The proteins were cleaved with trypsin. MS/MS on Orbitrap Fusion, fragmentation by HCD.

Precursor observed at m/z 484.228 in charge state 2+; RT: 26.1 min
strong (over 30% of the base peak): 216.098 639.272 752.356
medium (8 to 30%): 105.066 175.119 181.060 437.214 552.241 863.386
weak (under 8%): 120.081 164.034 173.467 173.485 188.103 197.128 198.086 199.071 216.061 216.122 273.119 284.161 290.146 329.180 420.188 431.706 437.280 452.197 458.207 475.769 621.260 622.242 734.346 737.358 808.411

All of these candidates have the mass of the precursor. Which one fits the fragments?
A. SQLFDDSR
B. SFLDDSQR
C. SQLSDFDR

C
Matched b and y ions stand at 5 for A, 1 for B and 8 for C.

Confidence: 99%
Peak assignments:
* 120.081 = imm. F
* 175.119 = y1
* 188.103 = a2
* 198.086 = b2-H2O
* 199.071 = b2-NH3
* 216.098 = b2
* 273.119 = y2-NH3
* 290.146 = y2
* 329.180 = b3
* 420.188 = y3-NH3
* 431.706 = y7-H2O++
* 437.214 = y3
* 552.241 = y4
* 621.260 = y5-H2O
* 622.242 = y5-NH3
* 639.272 = y5
* 734.346 = y6-H2O
* 752.356 = y6
* 863.386 = y7-NH3